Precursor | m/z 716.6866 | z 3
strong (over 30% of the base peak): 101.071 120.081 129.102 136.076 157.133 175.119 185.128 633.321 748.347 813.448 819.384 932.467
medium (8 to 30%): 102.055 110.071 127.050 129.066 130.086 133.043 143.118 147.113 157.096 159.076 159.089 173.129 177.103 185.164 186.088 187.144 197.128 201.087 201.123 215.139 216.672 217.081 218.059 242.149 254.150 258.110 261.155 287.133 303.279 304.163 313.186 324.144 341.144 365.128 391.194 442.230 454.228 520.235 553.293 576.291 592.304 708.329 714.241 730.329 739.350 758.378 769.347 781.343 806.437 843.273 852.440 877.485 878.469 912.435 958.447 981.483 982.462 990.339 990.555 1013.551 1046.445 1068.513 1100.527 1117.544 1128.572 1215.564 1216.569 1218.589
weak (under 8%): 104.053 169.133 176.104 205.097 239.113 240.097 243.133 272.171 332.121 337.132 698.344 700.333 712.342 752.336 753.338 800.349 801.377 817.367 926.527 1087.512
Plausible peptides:
  ALQESNSSLTGQLADLESER [secure]
PTMs: none; Chemical formula: C87H146N26O37; Calculated monoisotopic mass: 2147.0342 Da; Intensity explained: 37%; Bonds covered: 15 of 19; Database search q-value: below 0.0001; Protein match: Coiled-coil domain-containing protein 136 (CCDC136, Q96JN2); Residues: 242-261
Peak labels: 101.071: imm. Q, 102.055: imm. E, 157.133: a2, 175.119: y1, 185.128: b2, 287.133: y2-NH3, 304.163: y2, 313.186: b3, 391.194: y3, 442.230: b4, 520.235: y4, 633.321: y5, 730.329: b7, 748.347: y6, 800.349: b8-NH3, 801.377: y7-H2O, 817.367: b8, 819.384: y7, 912.435: b9-H2O, 932.467: y8, 982.462: y18++, 1100.527: y10-NH3, 1117.544: y10, 1216.569: b12, 1218.589: y11
Apparently also in the isolation window: C(cam)GFSELYSWQR/2 at m/z 716.82, with 218.059: b2, 365.128: b3, 576.291: y4, 739.350: y5, 852.440: y6, 981.483: y7, 1068.513: y8

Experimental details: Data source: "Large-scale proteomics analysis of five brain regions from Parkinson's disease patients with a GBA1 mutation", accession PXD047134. Sample organism: Homo sapiens. Conditions of this sample: material: brain tissue; clinical group: idiopathic Parkinson's disease. Proteolysis was carried out with trypsin. The instrument was Q Exactive HF, and the fragmentation method was HCD.